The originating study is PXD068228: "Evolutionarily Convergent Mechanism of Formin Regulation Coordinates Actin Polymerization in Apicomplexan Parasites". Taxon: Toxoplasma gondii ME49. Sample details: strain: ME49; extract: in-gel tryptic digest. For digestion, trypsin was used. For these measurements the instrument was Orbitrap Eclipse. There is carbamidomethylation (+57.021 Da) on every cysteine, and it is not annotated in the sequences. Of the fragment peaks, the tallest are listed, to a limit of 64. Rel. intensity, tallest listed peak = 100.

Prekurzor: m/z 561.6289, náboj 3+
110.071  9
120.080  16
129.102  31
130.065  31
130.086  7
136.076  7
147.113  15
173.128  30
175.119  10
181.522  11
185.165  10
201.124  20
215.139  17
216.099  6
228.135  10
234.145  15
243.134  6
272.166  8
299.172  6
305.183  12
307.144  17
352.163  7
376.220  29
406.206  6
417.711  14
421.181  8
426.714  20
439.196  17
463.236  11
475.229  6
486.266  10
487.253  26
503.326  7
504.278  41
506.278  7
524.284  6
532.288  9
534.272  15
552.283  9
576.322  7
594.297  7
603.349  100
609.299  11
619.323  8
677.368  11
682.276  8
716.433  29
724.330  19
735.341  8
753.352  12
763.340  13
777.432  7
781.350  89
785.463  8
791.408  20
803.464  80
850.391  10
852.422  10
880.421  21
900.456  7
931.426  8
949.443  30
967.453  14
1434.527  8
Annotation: 147.113 y(1); 234.145 y(2); 305.183 y(3); 376.220 y(4); 504.278 y(5); 603.349 y(6); 716.433 y(7); 803.464 y(8); 352.163 b(3); 439.196 b(4); 552.283 b(5); 609.299 b(6); 724.330 b(7); 781.350 b(8); 880.421 b(9); 967.453 b(10); 129.102 y(1)-H2O; 130.086 y(1)-NH3; 486.266 y(5)-H2O; 487.253 y(5)-NH3; 785.463 y(8)-H2O; 421.181 b(4)-H2O; 534.272 b(5)-H2O; 763.340 b(8)-H2O; 949.443 b(10)-H2O; 475.229 b(10)-H2O^2+; 524.284 a(5); 753.352 a(8); 852.422 a(9); 173.128 SI-CO internal; 201.124 SI internal; 228.135 VQ internal; 299.172 VQA internal; 110.071 imm H
Top hit: VDHSIGDGVSLVQAASK (confident, 99%)
Elemental formula: C71H119N21O26; Calculated mass: 1681.8635 Da; Precursor error: +0.8 ppm; Intensity explained: 70%; Taxon: Toxoplasma gondii